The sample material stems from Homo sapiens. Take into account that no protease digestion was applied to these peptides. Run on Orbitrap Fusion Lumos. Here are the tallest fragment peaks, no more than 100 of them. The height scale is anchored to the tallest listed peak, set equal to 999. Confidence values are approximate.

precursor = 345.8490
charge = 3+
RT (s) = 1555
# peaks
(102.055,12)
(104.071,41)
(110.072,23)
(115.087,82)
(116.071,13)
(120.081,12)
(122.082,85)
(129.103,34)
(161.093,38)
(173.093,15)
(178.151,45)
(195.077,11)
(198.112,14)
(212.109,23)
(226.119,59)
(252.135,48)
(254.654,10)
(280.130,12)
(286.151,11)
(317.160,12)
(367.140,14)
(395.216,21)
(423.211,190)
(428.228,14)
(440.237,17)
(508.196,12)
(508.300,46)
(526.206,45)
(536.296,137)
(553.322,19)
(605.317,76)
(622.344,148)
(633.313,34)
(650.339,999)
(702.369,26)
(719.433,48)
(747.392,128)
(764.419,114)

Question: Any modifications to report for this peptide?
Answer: Modifications to report: none.

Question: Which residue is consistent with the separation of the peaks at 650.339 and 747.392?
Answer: The separation is 97.053, consistent with proline (P) at residue mass 97.053.

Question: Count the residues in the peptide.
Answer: 9 residues long.

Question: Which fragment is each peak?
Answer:
* 161.09 = y2
* 286.15 = b2
* 423.21 = b3
* 212.11 = b3^2
* 536.30 = b4
* 650.34 = b5
* 747.39 = b6
* 633.31 = b5-NH3
* 317.16 = b5-NH3^2
* 395.22 = a3
* 508.30 = a4
* 622.34 = a5
* 226.12 = internal PQ
* 102.06 = immonium E
* 110.07 = immonium H

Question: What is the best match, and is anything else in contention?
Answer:
#1 REHLNPQAA 0.99

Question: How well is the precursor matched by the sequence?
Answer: We calculate m/z 345.8492, so the error is -0.5 ppm.